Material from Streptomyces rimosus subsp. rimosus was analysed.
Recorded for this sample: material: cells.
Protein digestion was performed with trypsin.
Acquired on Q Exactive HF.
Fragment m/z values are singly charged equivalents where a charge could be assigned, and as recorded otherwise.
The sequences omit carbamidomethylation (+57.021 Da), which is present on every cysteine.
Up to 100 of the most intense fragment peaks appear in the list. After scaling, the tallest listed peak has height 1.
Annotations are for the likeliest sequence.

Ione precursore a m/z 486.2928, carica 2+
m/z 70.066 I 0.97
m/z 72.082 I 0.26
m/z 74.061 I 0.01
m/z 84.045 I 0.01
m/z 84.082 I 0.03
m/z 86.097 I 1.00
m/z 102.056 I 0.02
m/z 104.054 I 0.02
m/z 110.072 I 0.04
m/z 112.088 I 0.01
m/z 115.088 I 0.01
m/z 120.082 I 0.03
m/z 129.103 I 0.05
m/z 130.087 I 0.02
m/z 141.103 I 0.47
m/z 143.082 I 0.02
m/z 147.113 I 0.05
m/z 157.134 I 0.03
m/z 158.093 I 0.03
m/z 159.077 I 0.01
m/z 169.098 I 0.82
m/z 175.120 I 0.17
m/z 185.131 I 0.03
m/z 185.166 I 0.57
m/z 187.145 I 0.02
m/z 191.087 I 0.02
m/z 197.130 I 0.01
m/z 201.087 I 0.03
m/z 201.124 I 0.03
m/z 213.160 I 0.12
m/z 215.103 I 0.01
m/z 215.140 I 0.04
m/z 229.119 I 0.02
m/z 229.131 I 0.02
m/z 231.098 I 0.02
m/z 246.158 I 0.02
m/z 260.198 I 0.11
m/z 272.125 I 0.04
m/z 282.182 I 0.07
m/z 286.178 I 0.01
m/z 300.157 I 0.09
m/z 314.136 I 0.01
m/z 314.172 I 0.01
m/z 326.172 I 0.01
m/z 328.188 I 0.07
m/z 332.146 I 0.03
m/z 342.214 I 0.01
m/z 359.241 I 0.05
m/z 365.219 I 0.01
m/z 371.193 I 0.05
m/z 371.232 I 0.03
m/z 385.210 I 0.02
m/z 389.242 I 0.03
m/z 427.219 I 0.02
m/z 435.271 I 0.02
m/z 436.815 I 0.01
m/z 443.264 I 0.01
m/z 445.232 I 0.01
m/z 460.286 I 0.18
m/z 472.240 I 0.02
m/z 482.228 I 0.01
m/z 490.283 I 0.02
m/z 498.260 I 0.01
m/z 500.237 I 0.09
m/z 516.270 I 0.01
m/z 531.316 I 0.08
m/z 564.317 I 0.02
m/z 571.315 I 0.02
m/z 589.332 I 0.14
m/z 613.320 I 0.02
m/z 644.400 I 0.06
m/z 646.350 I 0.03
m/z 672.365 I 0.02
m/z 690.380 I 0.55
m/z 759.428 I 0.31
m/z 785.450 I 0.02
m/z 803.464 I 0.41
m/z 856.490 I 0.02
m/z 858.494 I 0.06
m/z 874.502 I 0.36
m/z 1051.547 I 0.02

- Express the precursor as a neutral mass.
  M = (m/z − 1.00728) × 2 = 970.571 Da.

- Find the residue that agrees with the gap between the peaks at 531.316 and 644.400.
  The gap comes to 113.084. The residue that fits is leucine or isoleucine (L/I), residue mass 113.084.

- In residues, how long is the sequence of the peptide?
  9 residues.

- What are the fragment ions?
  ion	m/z
V immonium	72.082
E-18 immonium	84.045
K-17 immonium	84.082
L/I immonium	86.097
E immonium	102.056
y1-18	129.103
y1-17	130.087
y1	147.113
a2	185.166
b2	213.160
y2	260.198
internal-AAE	272.125
internal-DLA	300.157
internal-AEL	314.172
b3	328.188
internal-DLAA	371.193
y3-18	371.232
internal-LAAE	385.210
y3	389.242
y5	531.316
y6	644.400
y7	759.428
y8	858.494

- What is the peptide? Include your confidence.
    LVDLAAELK [very high]

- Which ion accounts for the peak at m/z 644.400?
  The peak at m/z 644.400 comes from y6, that is, the last 6 residues (LAAELK), charge 1+.

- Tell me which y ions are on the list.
  y1, y2, y3, y5, y6, y7 and y8.

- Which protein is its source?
  Ornithine carbamoyltransferase (argF, A0ABY3YWB8), residues 24 to 32.

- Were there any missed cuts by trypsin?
  Missed sites: 0.